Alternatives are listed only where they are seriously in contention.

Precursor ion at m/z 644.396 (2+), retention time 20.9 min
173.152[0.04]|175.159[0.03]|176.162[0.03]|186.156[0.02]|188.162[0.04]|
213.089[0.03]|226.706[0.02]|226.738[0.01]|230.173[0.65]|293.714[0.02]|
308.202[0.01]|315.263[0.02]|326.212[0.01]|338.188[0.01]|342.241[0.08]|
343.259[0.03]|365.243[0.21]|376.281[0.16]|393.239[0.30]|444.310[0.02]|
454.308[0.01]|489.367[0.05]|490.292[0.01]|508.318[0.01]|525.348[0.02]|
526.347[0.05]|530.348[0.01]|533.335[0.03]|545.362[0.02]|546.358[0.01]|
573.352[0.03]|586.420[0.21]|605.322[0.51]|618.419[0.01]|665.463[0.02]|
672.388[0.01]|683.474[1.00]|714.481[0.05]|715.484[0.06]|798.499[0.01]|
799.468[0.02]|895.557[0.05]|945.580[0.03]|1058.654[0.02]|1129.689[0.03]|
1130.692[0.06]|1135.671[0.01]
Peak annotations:
ion	m/z
y1 +K(tmt)	376.281
y2 +L	489.367
y3 +P	586.420
y4 +P	683.474
y4(2+)	342.241
y5 +D	798.499
y6 +P	895.557
b1 +(tmt)-Y	393.239
b2 +P	490.292
b3 +D	605.322
y4-H2O	665.463
a1	365.243
int PD	213.089
int PPL	308.202
tag ion	230.173
Proposed sequence: (tmt)-YPDPPLK(tmt)
Chance of being right: 0.99
Chemical formula: C56[13C]8H100N10[15N]2O15
Bond coverage: 6 of 6
Neutral mass: 1286.777 Da

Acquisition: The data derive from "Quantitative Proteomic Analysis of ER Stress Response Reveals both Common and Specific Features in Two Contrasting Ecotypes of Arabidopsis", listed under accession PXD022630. Biological source: Arabidopsis thaliana. Conditions of this sample: material: whole seedlings. Digestion was done with trypsin. Fragmentation by HCD; spectra measured on Q Exactive.